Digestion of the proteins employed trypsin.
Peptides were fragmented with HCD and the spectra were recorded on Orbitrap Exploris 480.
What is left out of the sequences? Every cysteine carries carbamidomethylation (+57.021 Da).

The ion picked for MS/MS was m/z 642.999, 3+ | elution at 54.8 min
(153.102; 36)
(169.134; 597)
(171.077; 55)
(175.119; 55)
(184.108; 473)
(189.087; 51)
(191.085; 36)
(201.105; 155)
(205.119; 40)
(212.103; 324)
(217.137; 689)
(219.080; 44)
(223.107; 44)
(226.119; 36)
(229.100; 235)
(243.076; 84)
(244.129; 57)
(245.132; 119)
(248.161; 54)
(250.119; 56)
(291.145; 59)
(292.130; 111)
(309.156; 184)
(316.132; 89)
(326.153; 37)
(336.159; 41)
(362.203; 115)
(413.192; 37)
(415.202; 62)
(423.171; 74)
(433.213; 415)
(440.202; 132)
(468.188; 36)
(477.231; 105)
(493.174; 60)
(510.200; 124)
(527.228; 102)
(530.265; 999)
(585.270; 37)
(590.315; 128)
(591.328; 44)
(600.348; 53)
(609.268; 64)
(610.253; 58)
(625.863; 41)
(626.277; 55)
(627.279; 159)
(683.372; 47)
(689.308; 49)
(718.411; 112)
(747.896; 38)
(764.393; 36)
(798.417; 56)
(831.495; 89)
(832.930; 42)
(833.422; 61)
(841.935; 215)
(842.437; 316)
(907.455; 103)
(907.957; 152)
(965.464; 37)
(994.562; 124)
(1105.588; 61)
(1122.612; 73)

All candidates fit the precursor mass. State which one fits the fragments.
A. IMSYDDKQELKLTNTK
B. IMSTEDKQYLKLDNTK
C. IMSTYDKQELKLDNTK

Final answer: B, IMSTEDKQYLKLDNTK.

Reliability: 0.99
Ions assigned: a2 = 217.137, b2 = 245.132, y2 = 248.161, y3 = 362.203, b4-H2O = 415.202, b4 = 433.213, y4 = 477.231, y5 = 590.315, y10++ = 625.863, y11++ = 683.372, y6 = 718.411, y12++ = 747.896, y13++ = 798.417, y7 = 831.495, y14-H2O++ = 832.930, y14-NH3++ = 833.422, y14++ = 841.935, y14++ M+1 = 842.437, y15++ = 907.455, y15++ M+1 = 907.957, y8 = 994.562, y9-NH3 = 1105.588, y9 = 1122.612